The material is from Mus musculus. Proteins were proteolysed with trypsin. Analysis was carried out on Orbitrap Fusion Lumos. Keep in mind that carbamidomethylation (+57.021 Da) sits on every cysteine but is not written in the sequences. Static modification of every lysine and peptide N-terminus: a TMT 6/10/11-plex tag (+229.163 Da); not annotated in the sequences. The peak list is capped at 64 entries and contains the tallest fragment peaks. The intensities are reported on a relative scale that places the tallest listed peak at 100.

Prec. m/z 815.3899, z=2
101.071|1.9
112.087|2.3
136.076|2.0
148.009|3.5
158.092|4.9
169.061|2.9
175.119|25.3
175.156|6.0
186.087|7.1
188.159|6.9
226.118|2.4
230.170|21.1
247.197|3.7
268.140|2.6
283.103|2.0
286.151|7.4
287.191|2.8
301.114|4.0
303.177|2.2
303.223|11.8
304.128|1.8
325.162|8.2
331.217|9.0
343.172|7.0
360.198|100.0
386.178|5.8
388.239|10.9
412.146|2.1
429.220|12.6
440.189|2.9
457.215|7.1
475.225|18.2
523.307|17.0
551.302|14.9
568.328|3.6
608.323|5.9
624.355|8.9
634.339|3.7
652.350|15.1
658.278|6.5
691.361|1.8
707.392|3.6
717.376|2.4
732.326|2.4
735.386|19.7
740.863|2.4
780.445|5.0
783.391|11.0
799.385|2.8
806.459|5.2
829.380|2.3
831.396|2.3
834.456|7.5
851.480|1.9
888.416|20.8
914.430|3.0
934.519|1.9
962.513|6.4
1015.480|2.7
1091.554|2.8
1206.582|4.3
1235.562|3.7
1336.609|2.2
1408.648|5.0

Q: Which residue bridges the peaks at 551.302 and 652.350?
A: Gap of 101.048 observed, consistent with residue mass 101.048 for threonine (T).

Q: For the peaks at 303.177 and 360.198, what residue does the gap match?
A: The match is glycine (G): gap 57.021, residue mass 57.021.

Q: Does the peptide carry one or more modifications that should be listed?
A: Yes, it is modified: oxidation on M5 and deamidation on N9.

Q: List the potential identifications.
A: TGYTM[Oxidation]VQEN[Deamidated]GQR
Confidence in the match: 0.99

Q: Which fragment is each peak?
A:
101.071 Imm-Q
112.087 Imm-R-NH3
136.076 Imm-Y
158.092 y1-NH3
175.119 y1
186.087 internal GQ
230.170 intact tag
286.151 y2-NH3
301.114 internal N[Deamidated]GQ
303.177 y2
303.223 a1
331.217 b1
343.172 y3-NH3
360.198 y3
388.239 b2
457.215 y4-H2O
475.225 y4
523.307 a3
551.302 b3
624.355 a4
634.339 b4-H2O
652.350 b4
732.326 y6
735.386 b5-CH4SO
783.391 prec-CH4SO 2+
799.385 b5
831.396 y7
834.456 b6-CH4SO
914.430 y8-CH4SO
962.513 b7-CH4SO
1015.480 y9-CH4SO
1091.554 b8-CH4SO
1206.582 b9-CH4SO
1235.562 y11-CH4SO